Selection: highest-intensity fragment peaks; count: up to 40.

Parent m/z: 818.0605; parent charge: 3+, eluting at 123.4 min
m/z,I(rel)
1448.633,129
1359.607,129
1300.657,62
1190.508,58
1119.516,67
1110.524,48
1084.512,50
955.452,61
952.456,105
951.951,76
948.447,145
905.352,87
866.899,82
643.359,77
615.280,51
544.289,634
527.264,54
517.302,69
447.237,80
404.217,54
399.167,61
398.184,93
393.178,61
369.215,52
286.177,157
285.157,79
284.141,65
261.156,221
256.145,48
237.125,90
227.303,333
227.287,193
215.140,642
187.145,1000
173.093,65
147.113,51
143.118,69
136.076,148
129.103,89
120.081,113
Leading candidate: TLATYGINAVC(+45.99)THLGC(+45.99)VVPWNK
How sure: almost certain
PTMs: methylthio (MMTS) blocking on C11 and methylthio (MMTS) blocking on C16; Theoretical neutral mass: 2451.1571 Da; Mass error: +1.0 ppm; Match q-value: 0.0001
Interpreted peaks:
- y1-H2O, 129.103
- immonium Y, 136.076
- y1, 147.113
- internal AT, 173.093
- a2, 187.145
- b2, 215.140
- internal PW-CO, 256.145
- y2, 261.156
- internal PW, 284.141
- internal GIN, 285.157
- b3, 286.177
- b4-H2O, 369.215
- internal ATYG, 393.178
- internal PWN, 398.184
- y3, 447.237
- y4-NH3, 527.264
- y4, 544.289
- y5, 643.359
- y15++, 866.899
- y8, 948.447
- y17++, 951.951
- y17++ iso1, 952.456
- y20-H2O++, 1110.524
- y20++, 1119.516
- y12, 1448.633

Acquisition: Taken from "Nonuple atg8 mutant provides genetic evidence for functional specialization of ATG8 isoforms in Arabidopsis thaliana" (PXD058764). Derived from Arabidopsis thaliana. Conditions of this sample: strain: Col-0; material: seedlings, 7-day-old; extract: streptavidin pull-down of biotinylated proteins, on-bead trypsin digest. Peptides were produced with trypsin as the protease. Fragmentation: HCD; instrument: Orbitrap Exploris 480.